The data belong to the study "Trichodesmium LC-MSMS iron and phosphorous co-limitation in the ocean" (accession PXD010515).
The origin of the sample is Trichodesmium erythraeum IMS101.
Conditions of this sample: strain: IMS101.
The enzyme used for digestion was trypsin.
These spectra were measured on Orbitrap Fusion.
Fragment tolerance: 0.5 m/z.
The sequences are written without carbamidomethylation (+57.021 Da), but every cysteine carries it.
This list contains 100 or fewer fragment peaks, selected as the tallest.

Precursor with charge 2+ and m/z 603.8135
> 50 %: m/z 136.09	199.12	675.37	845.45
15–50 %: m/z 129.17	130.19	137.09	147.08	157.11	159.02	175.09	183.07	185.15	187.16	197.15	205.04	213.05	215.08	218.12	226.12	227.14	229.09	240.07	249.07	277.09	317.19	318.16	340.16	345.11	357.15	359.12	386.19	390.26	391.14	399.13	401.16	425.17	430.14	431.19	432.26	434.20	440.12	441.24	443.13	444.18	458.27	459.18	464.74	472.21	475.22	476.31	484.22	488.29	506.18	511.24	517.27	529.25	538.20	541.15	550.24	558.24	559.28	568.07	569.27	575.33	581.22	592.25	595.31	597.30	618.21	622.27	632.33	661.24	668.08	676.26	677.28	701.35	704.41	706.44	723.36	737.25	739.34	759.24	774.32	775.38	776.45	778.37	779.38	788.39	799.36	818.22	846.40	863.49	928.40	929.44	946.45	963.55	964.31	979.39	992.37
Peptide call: LTM(ox)GLGWDVAK - 99%
Molecular formula: C54H87N13O16S
Mass error: +0.8 ppm
Bonds covered: 8 of 10
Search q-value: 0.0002
Precursor neutral mass: 1205.612 Da
Order not shown by the fragments: L1-T2, G6-W7
Annotation: 675.37 y6 | 845.45 y8 | 129.17 y1-H2O | 317.19 y3 | 147.08 y1 | 432.26 y4 | 676.26 y6+i | 197.15 b2-H2O | 846.40 y8+i | 401.16 b4-H2O | 159.02 immonium W | 218.12 y2 | 215.08 b2 | 187.16 a2 | 775.38 b7 | 788.39 y7